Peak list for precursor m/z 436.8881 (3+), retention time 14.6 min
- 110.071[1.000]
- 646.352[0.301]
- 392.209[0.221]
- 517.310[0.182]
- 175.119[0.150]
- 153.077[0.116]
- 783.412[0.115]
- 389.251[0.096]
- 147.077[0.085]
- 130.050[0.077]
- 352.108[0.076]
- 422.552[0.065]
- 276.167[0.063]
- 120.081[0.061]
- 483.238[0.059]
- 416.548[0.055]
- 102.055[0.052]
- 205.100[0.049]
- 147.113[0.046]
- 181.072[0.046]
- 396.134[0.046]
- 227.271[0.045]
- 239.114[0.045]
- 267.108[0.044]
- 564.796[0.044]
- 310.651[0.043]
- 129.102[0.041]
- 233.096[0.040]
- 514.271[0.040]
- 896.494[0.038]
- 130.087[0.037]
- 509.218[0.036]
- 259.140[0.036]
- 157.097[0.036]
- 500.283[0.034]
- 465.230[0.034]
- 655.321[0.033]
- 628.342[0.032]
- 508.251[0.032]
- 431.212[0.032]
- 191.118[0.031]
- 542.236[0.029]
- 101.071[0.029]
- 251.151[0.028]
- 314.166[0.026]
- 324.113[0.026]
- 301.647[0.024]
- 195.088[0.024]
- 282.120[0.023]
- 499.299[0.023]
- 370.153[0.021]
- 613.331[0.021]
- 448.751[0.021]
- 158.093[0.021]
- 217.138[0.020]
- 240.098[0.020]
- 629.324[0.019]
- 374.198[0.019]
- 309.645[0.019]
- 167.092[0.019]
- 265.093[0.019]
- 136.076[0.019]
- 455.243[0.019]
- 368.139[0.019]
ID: [+43.0058]-HTMIHEQITR (0.90)
PTMs: carbamylation on the N-terminus
Elemental formula: C54H89N19O17S
Share of listed intensity explained: 72%
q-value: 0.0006
Measured neutral mass: 1307.642 Da
Matched peaks:
| m/z | ion |
|---|---|
| 175.119 | y1 |
| 276.167 | y2 |
| 389.251 | y3 |
| 517.310 | y4 |
| 646.352 | y5 |
| 783.412 | y6 |
| 392.209 | y6^2 |
| 896.494 | y7 |
| 448.751 | y7^2 |
| 514.271 | y8^2 |
| 564.796 | y9^2 |
| 181.072 | b1 |
| 282.120 | b2 |
| 158.093 | y1-17 |
| 259.140 | y2-17 |
| 499.299 | y4-18 |
| 500.283 | y4-17 |
| 628.342 | y5-18 |
| 629.324 | y5-17 |
| 153.077 | a1 |
| 431.212 | precursor-17^3 |
| 205.100 | TM-28 internal |
| 233.096 | TM internal |
| 239.114 | HE-28 internal |
| 251.151 | IH internal |
| 267.108 | HE internal |
| 483.238 | TMIH internal |
| 508.251 | IHEQ internal |
| 101.071 | Q immonium |
| 102.055 | E immonium |
| 110.071 | H immonium |

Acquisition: Proteolysis was carried out with trypsin. Fragmentation by HCD.